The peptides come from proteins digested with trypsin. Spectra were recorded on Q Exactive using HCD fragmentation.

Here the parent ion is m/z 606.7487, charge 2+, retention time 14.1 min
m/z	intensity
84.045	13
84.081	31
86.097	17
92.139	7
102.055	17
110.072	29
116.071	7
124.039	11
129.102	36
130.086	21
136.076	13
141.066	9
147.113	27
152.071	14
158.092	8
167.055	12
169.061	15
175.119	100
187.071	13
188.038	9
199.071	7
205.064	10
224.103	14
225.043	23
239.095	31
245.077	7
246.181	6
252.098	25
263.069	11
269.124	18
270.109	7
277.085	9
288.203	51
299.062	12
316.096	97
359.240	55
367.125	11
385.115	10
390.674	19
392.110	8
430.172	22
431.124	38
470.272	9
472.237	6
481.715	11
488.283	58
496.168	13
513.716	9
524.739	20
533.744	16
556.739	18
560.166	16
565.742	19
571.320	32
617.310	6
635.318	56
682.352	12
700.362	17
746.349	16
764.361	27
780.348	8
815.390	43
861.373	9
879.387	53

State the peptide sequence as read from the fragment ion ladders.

A precursor at m/z 606.7487 with charge 2+ means a neutral mass of 1211.483 Da.

y series (read from the C-terminus; start 19.018, water plus a proton):
y1 175.119: +156.101 = R
y2 288.203: +113.084 = L/I
y3 359.240: +71.037 = A
y4 488.283: +129.043 = E
y5 635.318: +147.035 = M(+15.99)
y6 764.361: +129.043 = E
y7 879.387: +115.026 = D
Last y -> MH+ (whole peptide): 333.10 = a gap consistent with M(+15.99) + W

So far the sequence reads <333.10>DEM(+15.99)EALR, with masses in place of the unread parts. I and L are not distinguished.

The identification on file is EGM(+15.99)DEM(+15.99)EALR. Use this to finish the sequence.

Gap 333.10 -> EGM(+15.99) (333.099)
The whole peptide comes to 1211.480 Da, against 1211.483 measured.

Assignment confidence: 0.99
Annotation:
mz,ion
175.119,y1
316.096,b3-H2O
488.283,y4
635.318,y5
359.240,y3
879.387,y7
288.203,y2
815.390,y7-CH4SO
431.124,b4-H2O
571.320,y5-CH4SO
764.361,y6
700.362,y6-CH4SO
86.097,Imm-L/I
102.055,a1
746.349,y6-H2O
560.166,b5-H2O
169.061,b2-H2O
84.045,Imm-E-H2O
187.071,b2
481.715,y8-CH4SO^2
263.069,int(M(+15.99)D)
205.064,int(GM(+15.99))
277.085,int(EM(+15.99))
861.373,y7-H2O
470.272,y4-H2O
513.716,y8^2
392.110,int(M(+15.99)DE)
158.092,y1-NH3
245.077,int(DE)
270.109,b3-CH4SO
617.310,y5-H2O